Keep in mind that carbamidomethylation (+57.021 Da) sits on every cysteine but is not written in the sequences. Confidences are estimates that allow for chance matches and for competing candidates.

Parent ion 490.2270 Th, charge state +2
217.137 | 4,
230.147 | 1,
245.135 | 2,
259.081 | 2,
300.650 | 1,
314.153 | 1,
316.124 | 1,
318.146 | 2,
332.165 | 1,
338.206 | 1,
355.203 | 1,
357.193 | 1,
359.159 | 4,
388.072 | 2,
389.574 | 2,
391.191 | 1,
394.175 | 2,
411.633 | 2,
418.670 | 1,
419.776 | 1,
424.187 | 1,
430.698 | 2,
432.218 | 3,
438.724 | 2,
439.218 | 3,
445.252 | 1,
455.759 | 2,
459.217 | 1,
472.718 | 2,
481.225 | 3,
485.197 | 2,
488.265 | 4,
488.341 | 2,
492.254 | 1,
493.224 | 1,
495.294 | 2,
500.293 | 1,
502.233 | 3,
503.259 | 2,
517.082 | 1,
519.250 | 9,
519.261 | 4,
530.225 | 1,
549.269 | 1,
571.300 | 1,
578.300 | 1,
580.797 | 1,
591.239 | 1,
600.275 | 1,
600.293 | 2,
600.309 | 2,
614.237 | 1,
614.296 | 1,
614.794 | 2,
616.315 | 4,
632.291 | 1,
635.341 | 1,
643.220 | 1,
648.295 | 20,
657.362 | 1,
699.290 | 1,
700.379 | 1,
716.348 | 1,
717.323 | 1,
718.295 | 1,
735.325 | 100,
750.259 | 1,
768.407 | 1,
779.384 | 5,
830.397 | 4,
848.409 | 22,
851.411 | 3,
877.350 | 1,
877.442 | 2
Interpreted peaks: y(3)+ +QER at 432.218 | y(4)+ +S at 519.250 | y(5)+ +E at 648.295 | y(6)+ +S at 735.325 | y(7)+ +L at 848.409 | b(2)+ +ML at 245.135 | b(3)+ +S at 332.165 | y(4)-NH3+ at 502.233 | y(6)-H2O+ at 717.323 | y(6)-NH3+ at 718.295 | y(6)-H2O++ at 359.159 | y(7)-H2O+ at 830.397 | b(3)-H2O+ at 314.153 | b(5)-H2O+ at 530.225 | a(2)+ at 217.137 | p-H2O++ at 481.225
Call: MLSESQER (confidence 0.99)
Mods: none
Molecular formula: C38H66N12O16S
Intensity explained: 64%
Bonds covered: 5 of 7
Source protein: Phosphoribosylformylglycinamidine synthase subunit PurL (purL, Q9A5F0)
Position in protein: 312-319
Stretches of unproven order: Q6-R8

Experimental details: The analysed material came from Caulobacter vibrioides NA1000. Sample conditions: strain: NA1000; medium: PYE. Protease: trypsin. Analysis was carried out on timsTOF Pro.